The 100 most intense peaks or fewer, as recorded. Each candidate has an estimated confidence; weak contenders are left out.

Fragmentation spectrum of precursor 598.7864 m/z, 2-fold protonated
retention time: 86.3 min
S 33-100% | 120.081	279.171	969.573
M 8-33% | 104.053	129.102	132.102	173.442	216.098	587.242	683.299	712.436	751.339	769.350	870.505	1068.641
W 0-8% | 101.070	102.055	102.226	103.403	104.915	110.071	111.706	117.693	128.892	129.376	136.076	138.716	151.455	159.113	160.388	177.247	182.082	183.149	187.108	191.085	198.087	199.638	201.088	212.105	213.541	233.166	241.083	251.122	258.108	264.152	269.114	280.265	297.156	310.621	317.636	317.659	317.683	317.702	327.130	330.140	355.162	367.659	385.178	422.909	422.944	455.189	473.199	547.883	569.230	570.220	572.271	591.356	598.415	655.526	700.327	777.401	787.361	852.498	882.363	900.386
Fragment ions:
mz,ion
101.070,a(1)+
102.055,imm(E)
104.053,imm(M)
120.081,imm(F)
132.102,y(1)+
198.087,internal SQ-H2O
216.098,internal SQ
241.083,b(2)-NH3+
258.108,b(2)+
279.171,y(2)+
327.130,b(3)-H2O+
330.140,internal SQN
455.189,b(4)-H2O+
473.199,b(4)+
569.230,b(5)-H2O+
570.220,b(5)-NH3+
587.242,b(5)+
683.299,b(6)-NH3+
700.327,b(6)+
769.350,b(7)-H2O+
787.361,b(7)+
900.386,b(8)-H2O+
Peptide: QESQNLSMFL
How sure: 99%
Runners-up: none in contention
Modifications: none
Molecular formula: C51H81N13O18S
Share of listed intensity explained: 47%
Measured neutral mass: 1195.558 Da
Order taken from the database: Q1-E2, S3-Q4

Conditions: Taxon: Homo sapiens. Measurement was carried out with no protease digestion. These spectra were measured on Orbitrap Fusion.